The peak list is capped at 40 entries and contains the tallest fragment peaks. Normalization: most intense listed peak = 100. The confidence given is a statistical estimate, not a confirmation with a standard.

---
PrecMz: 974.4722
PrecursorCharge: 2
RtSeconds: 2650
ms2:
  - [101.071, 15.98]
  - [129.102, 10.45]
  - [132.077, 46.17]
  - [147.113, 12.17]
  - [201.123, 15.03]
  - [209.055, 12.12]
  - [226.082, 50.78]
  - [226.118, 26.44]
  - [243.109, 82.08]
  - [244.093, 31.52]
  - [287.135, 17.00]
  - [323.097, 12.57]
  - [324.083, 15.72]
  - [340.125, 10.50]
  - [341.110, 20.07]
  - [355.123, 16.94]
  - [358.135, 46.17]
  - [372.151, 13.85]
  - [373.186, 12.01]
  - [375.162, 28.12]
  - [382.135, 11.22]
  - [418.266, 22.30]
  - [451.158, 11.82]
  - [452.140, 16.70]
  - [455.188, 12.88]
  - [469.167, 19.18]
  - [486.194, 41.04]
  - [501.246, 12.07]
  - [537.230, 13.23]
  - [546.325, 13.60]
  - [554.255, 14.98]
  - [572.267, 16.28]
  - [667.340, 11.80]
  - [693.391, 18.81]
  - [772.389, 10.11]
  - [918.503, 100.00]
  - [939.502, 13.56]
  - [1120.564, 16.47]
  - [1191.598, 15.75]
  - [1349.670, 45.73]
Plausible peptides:
  NQDQIGTASDPQFQSALK [0.99]
PTMs: none
Chemical formula: C82H130N24O31
Calculated monoisotopic mass: 1946.9334 Da
Matched intensity: 70%
Cleavages seen: 11 of 17
Measured neutral mass: 1946.930 Da
Marked peaks:
mz,ion
147.11,y1
418.27,y4
546.33,y5
693.39,y6
918.50,y8
1120.56,y10
1191.60,y11
1349.67,y13
243.11,b2
358.14,b3
486.19,b4
129.10,y1-H2O
226.08,b2-NH3
340.13,b3-H2O
341.11,b3-NH3
469.17,b4-NH3
226.12,internal-PQ
244.09,internal-QD
287.14,internal-QSA
372.15,internal-QDQ
373.19,internal-PQF
501.25,internal-PQFQ
101.07,immonium Q

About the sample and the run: Biological source: Synechococcus elongatus PCC 7942 = FACHB-805. Recorded for this sample: strain: PCC 7942; material: isolated thylakoid membranes; genotype: wild type; medium: BG11; treatment: growth light (40 µmol photons m-2 s-1); time: 14 days. The digesting enzyme was trypsin. Instrument used: Q Exactive.